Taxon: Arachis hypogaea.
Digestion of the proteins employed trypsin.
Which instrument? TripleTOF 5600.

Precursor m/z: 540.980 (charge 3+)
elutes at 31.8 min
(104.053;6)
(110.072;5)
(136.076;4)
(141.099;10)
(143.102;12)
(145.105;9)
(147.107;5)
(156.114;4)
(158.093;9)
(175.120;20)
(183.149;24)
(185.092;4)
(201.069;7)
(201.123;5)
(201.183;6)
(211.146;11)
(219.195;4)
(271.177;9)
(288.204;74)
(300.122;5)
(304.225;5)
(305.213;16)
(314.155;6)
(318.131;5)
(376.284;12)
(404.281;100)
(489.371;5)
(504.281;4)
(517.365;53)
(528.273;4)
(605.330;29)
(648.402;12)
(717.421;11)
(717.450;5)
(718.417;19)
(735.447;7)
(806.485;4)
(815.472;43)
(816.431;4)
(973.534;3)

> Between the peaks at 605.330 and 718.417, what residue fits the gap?
The peaks are 113.087 apart, matching leucine or isoleucine (L/I) with residue mass 113.084.

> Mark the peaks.
104.053 = immonium M, 158.093 = y1-17, 175.120 = y1, 183.149 = PL-28 internal, 211.146 = PL internal, 271.177 = y2-17, 288.204 = y2, 300.122 = TTD-18 internal, 305.213 = whole tag, 318.131 = TTD internal, 376.284 = a1, 404.281 = b1, 489.371 = a2, 504.281 = y4, 517.365 = b2, 528.273 = PLTTD internal, 605.330 = y5, 648.402 = b3, 717.421 = b4-18, 718.417 = y6, 735.447 = b4, 806.485 = b5, 815.472 = y7, 973.534 = y9

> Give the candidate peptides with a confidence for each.
[iTRAQ8plex]-VLMSAPLTTDLR (high)

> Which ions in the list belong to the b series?
b1, b2, b3, b4 and b5.